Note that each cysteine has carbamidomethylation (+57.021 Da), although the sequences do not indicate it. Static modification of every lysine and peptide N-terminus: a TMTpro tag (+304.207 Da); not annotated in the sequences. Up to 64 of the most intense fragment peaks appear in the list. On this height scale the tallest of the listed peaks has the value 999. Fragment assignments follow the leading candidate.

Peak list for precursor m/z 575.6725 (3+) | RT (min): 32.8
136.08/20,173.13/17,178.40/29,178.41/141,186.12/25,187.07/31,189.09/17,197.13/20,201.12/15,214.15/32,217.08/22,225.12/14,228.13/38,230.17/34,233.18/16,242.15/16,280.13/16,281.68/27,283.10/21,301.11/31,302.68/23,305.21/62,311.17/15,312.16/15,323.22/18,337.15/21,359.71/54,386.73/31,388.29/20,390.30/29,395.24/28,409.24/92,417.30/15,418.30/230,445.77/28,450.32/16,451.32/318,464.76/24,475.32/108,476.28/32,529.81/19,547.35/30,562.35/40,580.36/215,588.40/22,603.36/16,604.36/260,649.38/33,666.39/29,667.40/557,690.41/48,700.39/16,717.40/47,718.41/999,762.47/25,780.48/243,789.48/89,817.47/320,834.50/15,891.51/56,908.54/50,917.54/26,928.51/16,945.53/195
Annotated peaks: internal-LS-CO = 173.13 | internal-GE = 187.07 | internal-SE-CO = 189.09 | internal-LS = 201.12 | internal-QL-CO = 214.15 | internal-SE = 217.08 | internal-VQ = 228.13 | internal-QL = 242.15 | y2-H2O++ = 281.68 | internal-GEN-H2O = 283.10 | internal-GEN = 301.11 | tag ion = 305.21 | a1+ = 390.30 | b1+ = 418.30 | y5-H2O++ = 445.77 | y1+ = 451.32 | b2+ = 475.32 | y2-H2O+ = 562.35 | y2+ = 580.36 | b3+ = 604.36 | y3-H2O+ = 649.38 | y3+ = 667.40 | a4+ = 690.41 | b4-H2O+ = 700.39 | b4+ = 718.41 | y4-H2O+ = 762.47 | y4+ = 780.48 | a5+ = 789.48 | b5+ = 817.47 | y5-NH3+ = 891.51 | y5+ = 908.54 | a6+ = 917.54 | b6-NH3+ = 928.51 | b6+ = 945.53
Proposed sequence: IGENVQLSEK (99%)
Elemental formula: C63[13C]14H131N15[15N]4O24
Share of listed intensity explained: 83%
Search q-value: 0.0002
Source protein: Membrane-associated guanylate kinase, WW and PDZ domain-containing protein 3 (MAGI3, Q5TCQ9)
Species: Homo sapiens
Precursor neutral mass: 1723.996 Da

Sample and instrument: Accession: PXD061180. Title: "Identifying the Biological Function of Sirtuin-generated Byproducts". Species of origin: Homo sapiens. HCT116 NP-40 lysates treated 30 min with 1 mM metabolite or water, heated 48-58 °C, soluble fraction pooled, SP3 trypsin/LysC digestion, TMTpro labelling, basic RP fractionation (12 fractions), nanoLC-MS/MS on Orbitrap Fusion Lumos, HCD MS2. Cleaved with trypsin. Run on Orbitrap Fusion Lumos, fragmented with HCD.